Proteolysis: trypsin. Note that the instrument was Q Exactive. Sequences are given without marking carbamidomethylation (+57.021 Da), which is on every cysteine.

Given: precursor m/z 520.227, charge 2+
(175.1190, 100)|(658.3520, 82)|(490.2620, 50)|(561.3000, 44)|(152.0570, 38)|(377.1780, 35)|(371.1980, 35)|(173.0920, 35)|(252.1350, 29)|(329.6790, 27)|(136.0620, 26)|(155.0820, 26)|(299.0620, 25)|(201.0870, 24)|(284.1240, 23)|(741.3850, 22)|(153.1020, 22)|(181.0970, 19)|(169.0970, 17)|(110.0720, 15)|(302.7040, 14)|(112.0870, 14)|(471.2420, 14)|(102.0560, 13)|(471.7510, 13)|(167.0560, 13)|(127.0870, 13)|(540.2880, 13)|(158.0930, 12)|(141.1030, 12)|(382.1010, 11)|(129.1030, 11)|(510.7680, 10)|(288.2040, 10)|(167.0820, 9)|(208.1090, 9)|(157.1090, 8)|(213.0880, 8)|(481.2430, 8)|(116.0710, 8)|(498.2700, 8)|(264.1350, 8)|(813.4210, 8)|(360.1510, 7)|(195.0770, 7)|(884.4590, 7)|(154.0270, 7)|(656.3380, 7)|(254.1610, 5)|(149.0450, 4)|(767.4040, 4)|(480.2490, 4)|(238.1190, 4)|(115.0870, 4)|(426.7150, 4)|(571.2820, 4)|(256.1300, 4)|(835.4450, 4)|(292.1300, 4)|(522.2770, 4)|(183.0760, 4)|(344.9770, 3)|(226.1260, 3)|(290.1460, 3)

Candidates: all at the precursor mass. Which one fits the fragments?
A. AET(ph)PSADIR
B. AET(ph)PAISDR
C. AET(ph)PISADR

Which one? B, AET(ph)PAISDR.

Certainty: 99%
Identified fragments:
ion	m/z
E immonium	102.0560
R-17 immonium	112.0870
PA-28 internal	141.1030
y1-18	157.1090
y1-17	158.0930
PA internal	169.0970
a2	173.0920
y1	175.1190
b2-18	183.0760
b2	201.0870
b3-98	284.1240
y2	290.1460
y6^2	329.6790
y3-17	360.1510
y7-98^2	371.1980
y3	377.1780
b3	382.1010
precursor-98^2	471.2420
y4	490.2620
y5	561.3000
y6	658.3520
y7-98	741.3850